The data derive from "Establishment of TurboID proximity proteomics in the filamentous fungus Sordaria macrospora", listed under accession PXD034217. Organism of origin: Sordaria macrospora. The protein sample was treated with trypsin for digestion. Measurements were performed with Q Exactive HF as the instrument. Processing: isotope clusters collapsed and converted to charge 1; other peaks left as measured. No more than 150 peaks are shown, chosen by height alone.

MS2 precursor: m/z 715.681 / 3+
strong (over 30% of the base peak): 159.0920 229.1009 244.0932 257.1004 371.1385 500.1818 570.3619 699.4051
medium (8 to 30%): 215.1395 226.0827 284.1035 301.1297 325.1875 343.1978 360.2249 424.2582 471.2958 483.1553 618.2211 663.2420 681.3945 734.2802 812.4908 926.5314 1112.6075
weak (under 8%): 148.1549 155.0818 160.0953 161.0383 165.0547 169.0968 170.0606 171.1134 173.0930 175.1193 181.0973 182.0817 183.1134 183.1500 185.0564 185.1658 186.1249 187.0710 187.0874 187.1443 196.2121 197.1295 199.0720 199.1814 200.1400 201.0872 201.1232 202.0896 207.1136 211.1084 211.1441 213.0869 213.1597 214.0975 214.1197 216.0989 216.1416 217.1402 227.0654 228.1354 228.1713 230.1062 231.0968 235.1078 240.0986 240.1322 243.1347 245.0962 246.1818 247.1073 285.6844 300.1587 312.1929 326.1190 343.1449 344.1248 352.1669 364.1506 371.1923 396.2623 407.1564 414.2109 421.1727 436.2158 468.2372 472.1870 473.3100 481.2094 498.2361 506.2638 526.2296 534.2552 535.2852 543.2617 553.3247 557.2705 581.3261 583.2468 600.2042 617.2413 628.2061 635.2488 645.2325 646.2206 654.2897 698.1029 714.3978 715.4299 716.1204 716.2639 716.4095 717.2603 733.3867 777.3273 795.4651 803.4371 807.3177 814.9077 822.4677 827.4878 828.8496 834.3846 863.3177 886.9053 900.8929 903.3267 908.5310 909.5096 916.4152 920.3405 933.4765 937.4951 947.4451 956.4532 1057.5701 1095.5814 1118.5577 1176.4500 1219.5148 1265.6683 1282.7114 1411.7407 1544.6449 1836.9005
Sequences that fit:
  C[+39.9949]INEYAEGIWNIEPLNVK | fair, 75%
  none of these | speculative, 25%
Matched peaks:
m/z 246.1818: y2+
m/z 360.2249: y3+
m/z 473.3100: y4+
m/z 570.3619: y5+
m/z 285.6844: y5++
m/z 699.4051: y6+
m/z 812.4908: y7+
m/z 926.5314: y8+
m/z 1112.6075: y9+
m/z 1282.7114: y11+
m/z 371.1385: b3+
m/z 500.1818: b4+
m/z 663.2420: b5+
m/z 734.2802: b6+
m/z 863.3177: b7+
m/z 920.3405: b8+
m/z 1219.5148: b10+
m/z 228.1713: y2-H2O+
m/z 343.1978: y3-NH3+
m/z 681.3945: y6-H2O+
m/z 795.4651: y7-NH3+
m/z 908.5310: y8-H2O+
m/z 909.5096: y8-NH3+
m/z 1095.5814: y9-NH3+
m/z 733.3867: y13-NH3++
m/z 483.1553: b4-NH3+
m/z 645.2325: b5-H2O+
m/z 646.2206: b5-NH3+
m/z 903.3267: b8-NH3+
m/z 229.1009: a2+
m/z 343.1449: a3+
m/z 472.1870: a4+
m/z 635.2488: a5+
m/z 171.1134: internal GI
m/z 173.0930: internal AE-CO
m/z 183.1500: internal PL-CO
m/z 186.1249: internal NV-CO
m/z 187.0710: internal EG
m/z 200.1400: internal IN-CO
m/z 201.0872: internal AE
m/z 207.1136: internal YA-CO
m/z 211.1441: internal PL
m/z 214.1197: internal NV
m/z 215.1395: internal IE-CO
m/z 216.0989: internal NE-CO
m/z 226.0827: internal NE-H2O
m/z 228.1354: internal IN
m/z 235.1078: internal YA
m/z 243.1347: internal IE
m/z 244.0932: internal NE
m/z 301.1297: internal WN
m/z 325.1875: internal PLN
m/z 364.1506: internal EYA
m/z 371.1923: internal AEGI
m/z 407.1564: internal NEY
m/z 414.2109: internal IWN
m/z 421.1727: internal YAEG
m/z 424.2582: internal PLNV
m/z 159.0920: W immonium
m/z 160.0953: W immonium isotope
m/z 202.0896: internal AE isotope
m/z 216.1416: internal IE-CO isotope
m/z 230.1062: a2+ isotope
m/z 245.0962: internal NE isotope